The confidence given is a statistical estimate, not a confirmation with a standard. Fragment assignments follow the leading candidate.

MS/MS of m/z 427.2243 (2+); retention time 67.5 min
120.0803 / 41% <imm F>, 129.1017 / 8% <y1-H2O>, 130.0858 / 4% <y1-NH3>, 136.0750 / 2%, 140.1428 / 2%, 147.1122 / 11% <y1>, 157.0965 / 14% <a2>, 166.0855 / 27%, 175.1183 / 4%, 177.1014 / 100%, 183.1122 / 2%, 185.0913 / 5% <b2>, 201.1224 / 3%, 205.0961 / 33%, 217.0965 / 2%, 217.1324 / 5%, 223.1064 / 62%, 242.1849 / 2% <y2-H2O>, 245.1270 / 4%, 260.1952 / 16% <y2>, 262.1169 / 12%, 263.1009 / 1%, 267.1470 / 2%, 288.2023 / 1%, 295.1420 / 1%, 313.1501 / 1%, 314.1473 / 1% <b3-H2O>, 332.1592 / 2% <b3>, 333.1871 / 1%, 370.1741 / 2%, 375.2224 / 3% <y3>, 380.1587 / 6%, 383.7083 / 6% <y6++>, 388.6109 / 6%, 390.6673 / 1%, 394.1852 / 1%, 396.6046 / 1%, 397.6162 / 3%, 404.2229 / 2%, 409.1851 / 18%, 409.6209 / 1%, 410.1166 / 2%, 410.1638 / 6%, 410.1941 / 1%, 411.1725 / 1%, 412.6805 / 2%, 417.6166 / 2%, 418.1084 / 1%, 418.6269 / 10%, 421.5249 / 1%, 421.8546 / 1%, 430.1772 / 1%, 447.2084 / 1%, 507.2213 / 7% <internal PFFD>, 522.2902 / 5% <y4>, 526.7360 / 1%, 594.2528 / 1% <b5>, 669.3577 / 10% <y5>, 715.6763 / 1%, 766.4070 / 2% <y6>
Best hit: SPFFDIK, firm, 99%
Formula: C42H60N8O11; Monoisotopic mass: 852.4382 Da; Share of listed intensity explained: 29%; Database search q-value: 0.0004; Organism: Mus musculus

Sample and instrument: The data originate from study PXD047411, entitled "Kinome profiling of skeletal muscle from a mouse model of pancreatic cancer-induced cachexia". Biological source: Mus musculus. Recorded for this sample: strain: C57BL/6J; material: quadriceps muscle; extract: multiplexed kinase inhibitor bead enrichment. The digest was prepared with trypsin. Measured on Q Exactive HF (HCD).